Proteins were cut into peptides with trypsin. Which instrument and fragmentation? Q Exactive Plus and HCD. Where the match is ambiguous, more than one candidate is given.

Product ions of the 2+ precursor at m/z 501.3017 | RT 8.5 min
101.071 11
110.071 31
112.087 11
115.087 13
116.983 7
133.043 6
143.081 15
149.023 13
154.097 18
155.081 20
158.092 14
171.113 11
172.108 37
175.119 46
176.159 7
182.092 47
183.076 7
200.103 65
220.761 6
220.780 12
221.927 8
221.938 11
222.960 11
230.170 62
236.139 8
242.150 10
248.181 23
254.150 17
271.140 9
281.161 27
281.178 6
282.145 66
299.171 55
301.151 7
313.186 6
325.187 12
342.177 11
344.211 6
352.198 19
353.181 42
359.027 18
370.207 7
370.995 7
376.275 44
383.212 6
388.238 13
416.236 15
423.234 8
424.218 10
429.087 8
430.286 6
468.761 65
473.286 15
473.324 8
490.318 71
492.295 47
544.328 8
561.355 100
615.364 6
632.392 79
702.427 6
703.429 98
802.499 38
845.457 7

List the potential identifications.
QAVAAANK(tmt)
Estimated confidence: 99%

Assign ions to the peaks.
101.071 a1; 115.087 internal AA-CO; 143.081 internal AA; 171.113 internal AV; 172.108 a2; 182.092 b2-H2O; 183.076 b2-NH3; 200.103 b2; 230.170 cleaved tag; 242.150 internal AVA; 281.161 b3-H2O; 282.145 b3-NH3; 299.171 b3; 313.186 internal AVAA; 352.198 b4-H2O; 353.181 b4-NH3; 370.207 b4; 376.275 y1; 423.234 b5-H2O; 424.218 b5-NH3; 473.286 y2-NH3; 490.318 y2; 492.295 parent-H2O(2+); 544.328 y3-NH3; 561.355 y3; 615.364 y4-NH3; 632.392 y4; 703.429 y5; 802.499 y6

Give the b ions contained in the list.
b2, b3 and b4.

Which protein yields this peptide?
Branched-chain amino acid ABC transporter substrate-binding protein (DQK91_04950, A0A6P1ZNW6), residues 83 to 90.

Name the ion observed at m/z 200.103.
That's b2 at m/z 200.103, in other words the first 2 residues (QA), charge 1+.